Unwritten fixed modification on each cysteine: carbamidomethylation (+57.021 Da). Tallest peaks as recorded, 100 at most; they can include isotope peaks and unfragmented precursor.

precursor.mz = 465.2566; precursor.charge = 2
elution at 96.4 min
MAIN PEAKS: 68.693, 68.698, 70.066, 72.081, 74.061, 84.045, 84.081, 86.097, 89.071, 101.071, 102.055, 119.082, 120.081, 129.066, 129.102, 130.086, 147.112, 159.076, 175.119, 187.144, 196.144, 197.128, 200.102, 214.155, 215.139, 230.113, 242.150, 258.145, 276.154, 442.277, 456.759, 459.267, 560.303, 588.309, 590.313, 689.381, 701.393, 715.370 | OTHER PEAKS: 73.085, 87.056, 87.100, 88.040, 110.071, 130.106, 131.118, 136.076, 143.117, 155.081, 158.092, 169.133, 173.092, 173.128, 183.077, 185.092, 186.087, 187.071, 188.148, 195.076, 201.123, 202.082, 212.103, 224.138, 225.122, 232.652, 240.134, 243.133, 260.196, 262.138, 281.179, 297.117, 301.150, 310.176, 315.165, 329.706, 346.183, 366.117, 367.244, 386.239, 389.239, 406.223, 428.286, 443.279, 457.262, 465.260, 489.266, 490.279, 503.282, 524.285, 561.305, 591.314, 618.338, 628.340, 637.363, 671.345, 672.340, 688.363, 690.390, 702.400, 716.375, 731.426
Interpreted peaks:
147.112  y1+ +K
262.138  y2+ +D
489.266  y4+ +NL
560.303  y5+ +A
688.363  y6+ +Q
129.066  b2+ +GA
242.150  b3+ +L
129.102  y1-H2O+
130.086  y1-NH3+
224.138  b3-H2O+
101.071  a2+
214.155  a3+
84.045  imm Q-NH3
84.081  imm K-NH3
86.097  imm L/I
87.056  imm N
88.040  imm D
87.100  imm L/I 13C
130.106  y1-H2O+ 13C
561.305  y5+ 13C
Matches:
1) GALQANLDK	99%
Chemical formula: C39H68N12O14
Share of listed intensity explained: 29%
From protein: Early endosome antigen 1 (eea1, F1QS51)
Stretches of unproven order: G1-A2, N6-L7

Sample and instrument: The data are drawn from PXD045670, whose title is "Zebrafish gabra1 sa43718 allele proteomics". The sample was obtained from Danio rerio. Conditions of this sample: material: whole brain homogenate. For digestion, trypsin was used. What were the spectra measured on? Q Exactive.